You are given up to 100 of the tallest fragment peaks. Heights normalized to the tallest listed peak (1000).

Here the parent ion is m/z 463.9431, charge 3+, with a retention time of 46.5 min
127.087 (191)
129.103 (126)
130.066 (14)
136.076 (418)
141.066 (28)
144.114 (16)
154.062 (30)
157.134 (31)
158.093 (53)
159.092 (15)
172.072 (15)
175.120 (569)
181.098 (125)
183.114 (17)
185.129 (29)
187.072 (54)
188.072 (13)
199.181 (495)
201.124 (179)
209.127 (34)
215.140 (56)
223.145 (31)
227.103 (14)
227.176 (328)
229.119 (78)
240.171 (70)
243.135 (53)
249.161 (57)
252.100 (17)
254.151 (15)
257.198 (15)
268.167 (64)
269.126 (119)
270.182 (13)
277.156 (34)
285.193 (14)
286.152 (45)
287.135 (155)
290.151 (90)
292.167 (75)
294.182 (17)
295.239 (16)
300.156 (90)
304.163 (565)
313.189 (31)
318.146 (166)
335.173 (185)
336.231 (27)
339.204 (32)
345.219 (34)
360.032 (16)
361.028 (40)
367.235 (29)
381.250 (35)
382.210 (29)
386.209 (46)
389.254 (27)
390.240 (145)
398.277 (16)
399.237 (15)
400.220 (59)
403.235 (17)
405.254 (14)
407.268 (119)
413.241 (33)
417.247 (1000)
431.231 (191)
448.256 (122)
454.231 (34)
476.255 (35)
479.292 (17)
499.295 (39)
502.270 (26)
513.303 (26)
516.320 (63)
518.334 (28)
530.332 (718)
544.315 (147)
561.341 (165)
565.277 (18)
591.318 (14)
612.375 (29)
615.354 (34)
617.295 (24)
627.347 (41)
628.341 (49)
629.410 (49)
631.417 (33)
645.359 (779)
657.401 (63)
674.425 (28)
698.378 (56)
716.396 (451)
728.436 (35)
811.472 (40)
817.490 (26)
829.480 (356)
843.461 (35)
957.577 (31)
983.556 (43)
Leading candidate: LLYK[+43.0058]LADLIER - 80% or [+43.0058]-LLYKLADLIER - 10%
Protein: Aldehyde dehydrogenase 1A1 (ALDH1A1, P00352)
Neutral mass: 1388.807 Da
Interpreted peaks for the first candidate: y1 175.12; y2 304.16; y3 417.25; y3(2+) 209.13; y4 530.33; y5 645.36; y6 716.40; y7 829.48; b2 227.18; b3 390.24; b4 561.34; b5 674.43; y1-17 158.09; y2-18 286.15; y2-17 287.14; y3-18 399.24; y3-17 400.22; y4-17 513.30; y5-18 627.35; y7-18 811.47; y8-17 983.56; b4-17 544.32; b5-17 657.40; b6-17 728.44; b7-17 843.46; a2 199.18; internal LA-28 157.13; internal LA 185.13; internal AD 187.07; internal DL-28 201.12; internal IE-28 215.14; internal DL 229.12; internal IE 243.14; internal LY-28 249.16; internal K[+43.0058]L-28 257.20; internal LY 277.16; internal K[+43.0058]L 285.19; internal LAD 300.16; internal YK[+43.0058] 335.17; internal LADL 413.24; internal LYK[+43.0058] 448.26; Y immonium 136.08

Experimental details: Sample species: Homo sapiens. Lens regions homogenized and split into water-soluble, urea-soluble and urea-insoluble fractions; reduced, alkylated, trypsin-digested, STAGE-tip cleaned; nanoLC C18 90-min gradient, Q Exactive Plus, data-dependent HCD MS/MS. The sample: material: lens fiber cells; extract: urea-insoluble fraction. Cleavage enzyme: trypsin. Precursors were fragmented using HCD.